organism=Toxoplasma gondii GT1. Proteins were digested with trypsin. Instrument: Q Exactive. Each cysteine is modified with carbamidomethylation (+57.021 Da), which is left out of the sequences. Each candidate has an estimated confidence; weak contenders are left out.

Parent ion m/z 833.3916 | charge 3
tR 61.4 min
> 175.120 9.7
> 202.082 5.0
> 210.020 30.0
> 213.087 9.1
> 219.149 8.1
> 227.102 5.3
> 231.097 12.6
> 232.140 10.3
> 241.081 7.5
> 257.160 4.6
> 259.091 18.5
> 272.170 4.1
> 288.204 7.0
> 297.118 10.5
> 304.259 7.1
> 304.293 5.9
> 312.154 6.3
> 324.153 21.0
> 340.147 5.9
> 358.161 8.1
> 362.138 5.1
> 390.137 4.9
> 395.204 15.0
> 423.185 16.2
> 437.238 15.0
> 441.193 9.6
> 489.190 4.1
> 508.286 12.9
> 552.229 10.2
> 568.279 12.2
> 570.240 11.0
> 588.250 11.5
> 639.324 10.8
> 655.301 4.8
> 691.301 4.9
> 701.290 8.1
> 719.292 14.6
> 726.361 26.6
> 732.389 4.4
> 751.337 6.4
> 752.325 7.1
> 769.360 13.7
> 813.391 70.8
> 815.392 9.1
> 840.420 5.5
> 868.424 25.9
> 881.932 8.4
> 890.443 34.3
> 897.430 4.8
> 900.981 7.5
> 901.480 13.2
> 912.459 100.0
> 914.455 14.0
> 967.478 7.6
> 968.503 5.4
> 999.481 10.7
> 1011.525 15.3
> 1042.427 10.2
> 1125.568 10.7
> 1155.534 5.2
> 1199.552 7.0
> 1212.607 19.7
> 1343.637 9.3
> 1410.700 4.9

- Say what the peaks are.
  - 175.120: y1 +R
- 232.140: y2 +G
- 395.204: y3 +Y
- 508.286: y4 +L
- 639.324: y5 +M
- 726.361: y6 +S
- 813.391: y7 +S
- 912.459: y8 +V
- 1011.525: y9 +V
- 1125.568: y10 +N
- 1212.607: y11 +S
- 1343.637: y12 +M
- 890.443: y16(2+)
- 259.091: b2 +EE
- 358.161: b3 +V
- 588.250: b5 +TE
- 719.292: b6 +M
- 1042.427: b9 +PPE
- 1155.534: b10 +I
- 881.932: y16-NH3(2+)
- 241.081: b2-H2O
- 340.147: b3-H2O
- 441.193: b4-H2O
- 570.240: b5-H2O
- 701.290: b6-H2O
- 231.097: a2
- 202.082: int. SN
- 227.102: int. PE
- 324.153: int. PPE
- 362.138: int. TEM
- 437.238: int. PPEI
- 568.279: int. PPEIM

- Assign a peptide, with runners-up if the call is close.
  #1 EEVTEMPPEIMSNVVSSMLYGR, high

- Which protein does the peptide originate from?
  Proteasome beta subunit (TGGT1_314090, A0A125YJH3), residues 77 to 98.